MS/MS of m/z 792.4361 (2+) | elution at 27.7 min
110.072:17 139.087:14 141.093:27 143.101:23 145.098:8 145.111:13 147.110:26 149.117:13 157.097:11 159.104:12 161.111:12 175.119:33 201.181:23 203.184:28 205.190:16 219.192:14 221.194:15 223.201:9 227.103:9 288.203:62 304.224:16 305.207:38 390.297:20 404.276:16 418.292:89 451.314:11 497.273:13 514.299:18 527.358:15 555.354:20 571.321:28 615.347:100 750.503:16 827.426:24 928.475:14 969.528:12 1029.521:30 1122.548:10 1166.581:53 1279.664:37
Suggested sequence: (itraq8)-IHTTPDTPEIR
Certainty: confident
Elemental formula: C62[13C]7H114N19[15N]O22
Error: -2.9 ppm
Cleavages seen: 8 of 10
Precursor neutral mass: 1582.858 Da
Peaks accounted for:
110.072 17 imm(H)
139.087 14 none
141.093 27 none
143.101 23 none
145.098 8 none
145.111 13 none
147.110 26 none
149.117 13 none
157.097 11 none
159.104 12 none
161.111 12 none
175.119 33 y1
201.181 23 none
203.184 28 none
205.190 16 none
219.192 14 none
221.194 15 none
223.201 9 none
227.103 9 int(PE)
288.203 62 y2
304.224 16 none
305.207 38 none
390.297 20 none
404.276 16 none
418.292 89 none
451.314 11 none
497.273 13 y4-NH3
514.299 18 y4
527.358 15 a2
555.354 20 b2
571.321 28 none
615.347 100 y5
750.503 16 none
827.426 24 y7
928.475 14 y8
969.528 12 b6
1029.521 30 y9
1122.548 10 none
1166.581 53 y10
1279.664 37 none

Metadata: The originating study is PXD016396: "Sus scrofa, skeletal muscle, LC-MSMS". Species of origin: Sus scrofa domesticus. Conditions of this sample: run type: fraction series; strain: Duroc x Landrace x Large White crossbred; material: longissimus dorsi skeletal muscle; multiplexed diets: control (1.31% lysine), lysine deficiency (0.83% lysine), lysine rescue, pooled reference; fraction: 10. Protease for the digest: trypsin. Acquisition: HCD on Orbitrap Fusion.